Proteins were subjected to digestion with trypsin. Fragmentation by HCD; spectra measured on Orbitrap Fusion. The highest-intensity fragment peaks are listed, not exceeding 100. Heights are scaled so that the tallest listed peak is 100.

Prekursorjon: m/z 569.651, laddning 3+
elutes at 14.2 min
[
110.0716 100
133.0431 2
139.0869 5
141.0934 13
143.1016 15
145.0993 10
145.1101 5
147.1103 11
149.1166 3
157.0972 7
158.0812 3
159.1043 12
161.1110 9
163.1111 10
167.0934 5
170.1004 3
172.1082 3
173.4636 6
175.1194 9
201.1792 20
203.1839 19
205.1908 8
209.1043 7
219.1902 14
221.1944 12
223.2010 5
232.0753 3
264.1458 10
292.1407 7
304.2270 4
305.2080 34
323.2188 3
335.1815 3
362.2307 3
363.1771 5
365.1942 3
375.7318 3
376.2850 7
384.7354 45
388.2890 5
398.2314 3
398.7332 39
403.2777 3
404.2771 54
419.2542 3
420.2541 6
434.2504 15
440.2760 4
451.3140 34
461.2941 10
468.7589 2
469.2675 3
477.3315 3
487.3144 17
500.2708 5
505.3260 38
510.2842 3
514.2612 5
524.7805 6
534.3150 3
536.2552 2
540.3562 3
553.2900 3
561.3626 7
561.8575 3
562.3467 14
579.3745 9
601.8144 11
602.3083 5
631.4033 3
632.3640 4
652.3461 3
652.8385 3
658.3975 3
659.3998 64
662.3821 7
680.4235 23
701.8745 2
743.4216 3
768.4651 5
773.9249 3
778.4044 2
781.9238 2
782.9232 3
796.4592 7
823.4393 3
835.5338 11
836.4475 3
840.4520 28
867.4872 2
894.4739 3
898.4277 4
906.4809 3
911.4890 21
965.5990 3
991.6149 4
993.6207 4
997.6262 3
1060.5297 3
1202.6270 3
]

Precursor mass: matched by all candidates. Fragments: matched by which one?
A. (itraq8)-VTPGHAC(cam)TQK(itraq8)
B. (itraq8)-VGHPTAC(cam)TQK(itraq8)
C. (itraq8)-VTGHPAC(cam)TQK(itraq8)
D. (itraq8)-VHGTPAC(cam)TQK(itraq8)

Answer: A
Matched b and y ion counts: 18 for A, 13 for B, 16 for C and 12 for D.

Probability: 0.99
Fragment assignments: 451.3140 is y1, 579.3745 is y2, 680.4235 is y3, 840.4520 is y4, 911.4890 is y5, 524.7805 is y6++, 553.2900 is y7++, 1202.6270 is y8, 601.8144 is y8++, 652.3461 is y9++, 404.2771 is b1, 505.3260 is b2, 659.3998 is b4, 796.4592 is b5, 398.7332 is b5++, 867.4872 is b6, 434.2504 is b6++, 514.2612 is b7++, 561.3626 is y2-H2O, 562.3467 is y2-NH3, 894.4739 is y5-NH3, 487.3144 is b2-H2O, 376.2850 is a1, 477.3315 is a2, 631.4033 is a4, 768.4651 is a5, 209.1043 is int(HA), 232.0753 is int(AC(cam)), 292.1407 is int(PGH), 363.1771 is int(PGHA), 110.0716 is immonium H, 133.0431 is immonium C(cam)